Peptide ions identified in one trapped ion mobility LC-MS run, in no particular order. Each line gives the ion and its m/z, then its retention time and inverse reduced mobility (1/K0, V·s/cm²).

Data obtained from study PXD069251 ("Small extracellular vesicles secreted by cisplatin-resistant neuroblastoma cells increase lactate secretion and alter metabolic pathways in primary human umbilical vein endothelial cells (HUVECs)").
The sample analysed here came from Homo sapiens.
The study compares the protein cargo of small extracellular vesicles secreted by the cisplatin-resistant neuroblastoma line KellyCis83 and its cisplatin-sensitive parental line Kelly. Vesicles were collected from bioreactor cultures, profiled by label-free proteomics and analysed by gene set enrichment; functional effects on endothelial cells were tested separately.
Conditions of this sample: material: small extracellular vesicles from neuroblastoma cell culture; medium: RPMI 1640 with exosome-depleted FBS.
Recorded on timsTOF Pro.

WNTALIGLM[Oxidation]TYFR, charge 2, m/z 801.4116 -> 1/K0 1.063, RT 49.8 min
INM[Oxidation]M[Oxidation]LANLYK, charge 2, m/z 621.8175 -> 1/K0 0.922, RT 25.5 min
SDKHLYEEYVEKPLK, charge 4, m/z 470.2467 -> 1/K0 0.791, RT 20.3 min
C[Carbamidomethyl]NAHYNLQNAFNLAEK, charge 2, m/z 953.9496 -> 1/K0 1.154, RT 31.0 min
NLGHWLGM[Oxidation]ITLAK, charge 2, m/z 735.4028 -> 1/K0 1.054, RT 38.3 min
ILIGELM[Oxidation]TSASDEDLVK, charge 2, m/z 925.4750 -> 1/K0 1.135, RT 39.8 min
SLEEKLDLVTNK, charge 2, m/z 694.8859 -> 1/K0 0.989, RT 26.3 min
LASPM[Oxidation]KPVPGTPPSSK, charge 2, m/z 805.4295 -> 1/K0 1.047, RT 13.8 min
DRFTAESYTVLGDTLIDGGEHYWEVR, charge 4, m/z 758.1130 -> 1/K0 0.980, RT 49.4 min
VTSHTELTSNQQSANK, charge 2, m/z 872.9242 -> 1/K0 1.068, RT 9.4 min
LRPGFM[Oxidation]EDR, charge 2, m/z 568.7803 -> 1/K0 0.888, RT 12.0 min
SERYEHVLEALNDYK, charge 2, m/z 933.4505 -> 1/K0 1.130, RT 29.5 min
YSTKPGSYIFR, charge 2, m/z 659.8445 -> 1/K0 0.953, RT 22.1 min
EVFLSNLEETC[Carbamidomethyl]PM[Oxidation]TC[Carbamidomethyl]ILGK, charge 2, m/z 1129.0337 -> 1/K0 1.229, RT 43.6 min
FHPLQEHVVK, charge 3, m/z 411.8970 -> 1/K0 0.743, RT 13.3 min
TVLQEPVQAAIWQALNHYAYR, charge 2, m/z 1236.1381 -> 1/K0 1.394, RT 53.1 min
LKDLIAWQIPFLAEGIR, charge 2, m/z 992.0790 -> 1/K0 1.197, RT 56.0 min
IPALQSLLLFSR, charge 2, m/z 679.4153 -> 1/K0 0.993, RT 54.1 min
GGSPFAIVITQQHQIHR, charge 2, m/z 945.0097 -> 1/K0 1.194, RT 29.0 min
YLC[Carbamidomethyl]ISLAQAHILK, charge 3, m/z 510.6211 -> 1/K0 0.827, RT 37.1 min
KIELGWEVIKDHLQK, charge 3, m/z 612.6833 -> 1/K0 0.875, RT 33.6 min
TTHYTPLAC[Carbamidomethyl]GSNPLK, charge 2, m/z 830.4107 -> 1/K0 1.059, RT 21.6 min
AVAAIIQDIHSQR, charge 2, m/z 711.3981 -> 1/K0 1.048, RT 25.4 min
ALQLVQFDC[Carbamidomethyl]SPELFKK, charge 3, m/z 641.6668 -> 1/K0 0.881, RT 41.3 min
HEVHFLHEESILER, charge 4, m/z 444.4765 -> 1/K0 0.797, RT 22.8 min
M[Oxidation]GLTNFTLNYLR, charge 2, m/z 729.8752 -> 1/K0 1.007, RT 42.4 min
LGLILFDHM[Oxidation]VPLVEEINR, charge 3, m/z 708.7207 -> 1/K0 0.865, RT 51.0 min
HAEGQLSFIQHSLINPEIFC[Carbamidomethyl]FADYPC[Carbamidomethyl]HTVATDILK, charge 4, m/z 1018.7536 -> 1/K0 1.075, RT 54.0 min
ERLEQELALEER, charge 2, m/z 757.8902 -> 1/K0 1.014, RT 24.8 min
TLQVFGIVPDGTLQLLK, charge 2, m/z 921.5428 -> 1/K0 1.156, RT 56.5 min
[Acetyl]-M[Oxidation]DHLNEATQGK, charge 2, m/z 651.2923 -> 1/K0 0.940, RT 12.7 min
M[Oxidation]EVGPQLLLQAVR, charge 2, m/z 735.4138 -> 1/K0 1.015, RT 44.9 min
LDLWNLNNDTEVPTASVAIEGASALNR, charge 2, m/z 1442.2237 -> 1/K0 1.384, RT 52.5 min
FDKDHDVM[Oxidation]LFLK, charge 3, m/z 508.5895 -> 1/K0 0.800, RT 27.1 min
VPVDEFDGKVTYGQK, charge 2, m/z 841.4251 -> 1/K0 1.096, RT 23.7 min
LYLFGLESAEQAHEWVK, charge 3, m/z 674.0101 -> 1/K0 0.951, RT 44.5 min
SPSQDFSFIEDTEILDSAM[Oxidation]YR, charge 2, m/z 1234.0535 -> 1/K0 1.265, RT 50.4 min
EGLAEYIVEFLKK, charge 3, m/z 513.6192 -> 1/K0 0.806, RT 55.0 min
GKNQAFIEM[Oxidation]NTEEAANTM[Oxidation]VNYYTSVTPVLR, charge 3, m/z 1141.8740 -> 1/K0 1.077, RT 39.3 min
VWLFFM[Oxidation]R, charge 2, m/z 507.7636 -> 1/K0 0.839, RT 45.3 min
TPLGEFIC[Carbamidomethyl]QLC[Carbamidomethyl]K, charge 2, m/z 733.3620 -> 1/K0 1.005, RT 46.1 min
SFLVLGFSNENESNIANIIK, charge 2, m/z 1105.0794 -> 1/K0 1.245, RT 53.6 min
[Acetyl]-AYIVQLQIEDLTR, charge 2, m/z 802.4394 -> 1/K0 1.062, RT 52.1 min
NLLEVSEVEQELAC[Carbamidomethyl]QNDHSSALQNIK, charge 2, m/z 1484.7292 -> 1/K0 1.400, RT 43.7 min